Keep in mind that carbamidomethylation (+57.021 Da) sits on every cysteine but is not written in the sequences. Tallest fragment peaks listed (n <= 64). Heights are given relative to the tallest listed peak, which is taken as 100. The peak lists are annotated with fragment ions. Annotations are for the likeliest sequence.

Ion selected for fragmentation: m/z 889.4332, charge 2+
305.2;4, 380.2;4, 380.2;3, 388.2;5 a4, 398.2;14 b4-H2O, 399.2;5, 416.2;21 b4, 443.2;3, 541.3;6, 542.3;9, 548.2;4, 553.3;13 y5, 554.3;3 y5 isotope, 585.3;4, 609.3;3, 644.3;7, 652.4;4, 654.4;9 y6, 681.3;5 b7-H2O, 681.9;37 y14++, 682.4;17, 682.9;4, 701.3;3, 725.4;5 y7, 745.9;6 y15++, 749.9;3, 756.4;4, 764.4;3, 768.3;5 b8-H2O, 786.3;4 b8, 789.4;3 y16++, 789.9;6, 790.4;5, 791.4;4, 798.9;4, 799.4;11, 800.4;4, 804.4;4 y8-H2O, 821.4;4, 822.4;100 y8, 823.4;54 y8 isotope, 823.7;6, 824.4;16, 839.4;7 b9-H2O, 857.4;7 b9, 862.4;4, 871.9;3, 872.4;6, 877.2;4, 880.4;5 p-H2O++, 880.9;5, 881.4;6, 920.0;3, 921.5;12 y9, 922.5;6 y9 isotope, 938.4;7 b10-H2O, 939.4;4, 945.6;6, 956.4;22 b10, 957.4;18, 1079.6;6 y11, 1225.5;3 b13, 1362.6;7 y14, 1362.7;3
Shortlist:
- EASQPADSAVPATSGKVY (99%)
Elemental formula: C76H120N20O29 | Error: -0.7 ppm | Explained intensity: 64% | Backbone bonds with an ion: 10 of 17 | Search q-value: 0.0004 | From protein: Microtubule-associated protein 1A (MAP1A, P78559) | Species: Homo sapiens | Order not shown by the fragments: E1-A2, P5-D7, S14-Y18

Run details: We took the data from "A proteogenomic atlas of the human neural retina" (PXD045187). The sample was obtained from Homo sapiens. The peptides result from digestion with chymotrypsin. The instrument was timsTOF Pro 2. MS2 resolution: low (0.5 m/z tolerance).